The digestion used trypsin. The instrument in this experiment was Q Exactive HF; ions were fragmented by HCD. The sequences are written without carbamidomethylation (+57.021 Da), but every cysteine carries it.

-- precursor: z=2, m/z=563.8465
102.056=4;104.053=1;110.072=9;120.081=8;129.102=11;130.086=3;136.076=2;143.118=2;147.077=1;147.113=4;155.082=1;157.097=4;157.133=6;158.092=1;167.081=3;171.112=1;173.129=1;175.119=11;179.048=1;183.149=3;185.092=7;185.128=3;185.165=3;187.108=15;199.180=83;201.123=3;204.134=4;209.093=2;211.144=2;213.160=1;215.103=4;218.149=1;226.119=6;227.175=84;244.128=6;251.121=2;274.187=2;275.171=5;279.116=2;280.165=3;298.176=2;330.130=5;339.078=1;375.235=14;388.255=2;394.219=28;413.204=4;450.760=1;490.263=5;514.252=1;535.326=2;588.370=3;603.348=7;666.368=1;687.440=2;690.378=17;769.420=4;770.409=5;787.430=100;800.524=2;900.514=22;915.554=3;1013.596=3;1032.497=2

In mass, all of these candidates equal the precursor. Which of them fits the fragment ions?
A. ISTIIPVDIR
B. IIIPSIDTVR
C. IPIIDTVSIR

It's B: IIIPSIDTVR. Matched b and y ions stand at 3 for A, 12 for B and 5 for C.

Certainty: 0.99
Ions assigned:
int PS-CO	157.10
y1-NH3	158.09
int PS-H2O	167.08
int SI-CO	173.13
y1	175.12
int IP-CO	183.15
int PS	185.09
a2	199.18
int SI	201.12
int IP	211.14
b2	227.18
y2	274.19
int IPS-H2O	280.17
int IPS	298.18
y3	375.24
y7++	394.22
int PSID	413.20
y8++	450.76
y4	490.26
int PSIDT	514.25
y5	603.35
y6	690.38
y7-H2O	769.42
y7-NH3	770.41
y7	787.43
y8	900.51
y9	1013.60